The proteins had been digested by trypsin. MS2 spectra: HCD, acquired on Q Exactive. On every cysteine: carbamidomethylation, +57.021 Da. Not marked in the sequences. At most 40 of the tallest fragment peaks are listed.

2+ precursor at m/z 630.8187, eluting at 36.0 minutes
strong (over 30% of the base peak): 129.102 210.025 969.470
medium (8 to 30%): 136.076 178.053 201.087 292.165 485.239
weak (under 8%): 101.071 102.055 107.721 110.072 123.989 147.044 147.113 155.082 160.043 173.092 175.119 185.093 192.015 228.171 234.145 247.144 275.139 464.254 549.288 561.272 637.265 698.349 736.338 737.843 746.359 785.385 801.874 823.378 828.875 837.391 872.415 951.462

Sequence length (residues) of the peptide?
Number of residues: 11.

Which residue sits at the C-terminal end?
The residue is lysine (K).

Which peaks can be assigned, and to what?
y(1)+ +K (147.113), y(2)+ +S (234.145), y(4)+ +MV (464.254), y(6)+ +SF (698.349), y(7)+ +S (785.385), y(8)+ +S (872.415), y(9)+ +P (969.470), y(9)++ (485.239), y(10)++ +K (549.288), b(2)+ +YK (292.165), y(1)-H2O+ (129.102), y(9)-H2O+ (951.462), b(2)-NH3+ (275.139), internal PSSSFM (637.265), immonium Y (136.076)

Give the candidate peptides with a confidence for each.
  YKPSSSFMVSK	99%

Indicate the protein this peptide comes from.
LCCL domain-containing protein (CRISPLD2, A0ABI7WHY0), residues 373 to 383.

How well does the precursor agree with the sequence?
The deviation from the calculated m/z of 630.8183 is +0.7 ppm.

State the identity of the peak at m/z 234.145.
That's y(2)+ at m/z 234.145, in other words the last 2 residues (SK), charge 1+.

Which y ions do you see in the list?
y1, y2, y4, y6, y7, y8, y9 and y10.